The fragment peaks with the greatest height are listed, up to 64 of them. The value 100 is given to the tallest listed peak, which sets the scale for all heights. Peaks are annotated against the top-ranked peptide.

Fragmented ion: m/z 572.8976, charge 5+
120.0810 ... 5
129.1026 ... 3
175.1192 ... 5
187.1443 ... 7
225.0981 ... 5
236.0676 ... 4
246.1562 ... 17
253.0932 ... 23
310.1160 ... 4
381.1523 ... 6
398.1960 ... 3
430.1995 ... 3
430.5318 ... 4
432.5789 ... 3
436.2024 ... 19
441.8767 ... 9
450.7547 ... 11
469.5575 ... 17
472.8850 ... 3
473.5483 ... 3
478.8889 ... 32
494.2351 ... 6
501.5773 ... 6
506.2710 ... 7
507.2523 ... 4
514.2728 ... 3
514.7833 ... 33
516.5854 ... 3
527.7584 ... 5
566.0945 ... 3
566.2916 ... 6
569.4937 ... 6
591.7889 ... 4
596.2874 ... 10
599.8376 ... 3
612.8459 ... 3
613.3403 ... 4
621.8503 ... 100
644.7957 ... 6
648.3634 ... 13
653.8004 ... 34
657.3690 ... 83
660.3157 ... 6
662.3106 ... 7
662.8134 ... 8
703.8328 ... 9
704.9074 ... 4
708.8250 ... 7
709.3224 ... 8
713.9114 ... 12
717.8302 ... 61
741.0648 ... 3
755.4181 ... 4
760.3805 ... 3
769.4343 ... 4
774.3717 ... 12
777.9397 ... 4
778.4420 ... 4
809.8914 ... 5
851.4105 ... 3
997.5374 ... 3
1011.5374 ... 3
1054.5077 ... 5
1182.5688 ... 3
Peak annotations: 175.12 y1+ +R, 246.16 y2+ +A, 450.75 y7++, 514.78 y8++ +Q, 621.85 y10++ +TL, 657.37 y11++ +A, 713.91 y12++ +L, 777.94 y13++ +Q, 253.09 b2+ +DH, 310.12 b3+ +G, 381.15 b4+ +A, 494.24 b5+ +L, 596.29 b10++, 653.80 b11++ +D, 436.20 b11+++, 717.83 b12++ +Q, 478.89 b12+++, 774.37 b13++ +L, 516.59 b13+++, 809.89 b14++ +A, 514.27 y4-NH3+, 755.42 y6-NH3+, 1011.54 y8-NH3+, 506.27 y8-NH3++, 612.85 y10-H2O++, 613.34 y10-NH3++, 648.36 y11-H2O++, 704.91 y12-H2O++, 769.43 y13-NH3++, 644.80 b11-H2O++, 708.83 b12-H2O++, 709.32 b12-NH3++, 851.41 b15-H2O++, 225.10 a2+, 569.49 precursor-NH3^5, 120.08 Imm-F, 778.44 y13++ iso1
Likeliest peptide: DHGALFHRQEDQLATLQQQLREAR
Posterior probability: 99%
Mods: none | Chemical formula: C121H194N42O39 | Monoisotopic mass: 2859.4488 Da | Intensity explained: 81% | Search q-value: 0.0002 | Source protein: Rab GTPase-binding effector protein 1 isoform X1 (LOC113502180, A0A7E5WFD3) | Taxon: Trichoplusia ni | Residues the ladder does not order: D1-H2, F6-E10, T15-L16, Q18-E22

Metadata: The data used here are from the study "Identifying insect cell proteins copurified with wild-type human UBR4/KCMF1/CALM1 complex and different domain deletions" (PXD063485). The sample under study is from Trichoplusia ni. Sample conditions: strain: High Five cells; material: purified recombinant human UBR4/KCMF1/CALM1 complex with copurified insect proteins; extract: HisTrap affinity and size-exclusion purification. Proteins were proteolysed with Asp-N. Acquired on Orbitrap Exploris 480 with HCD.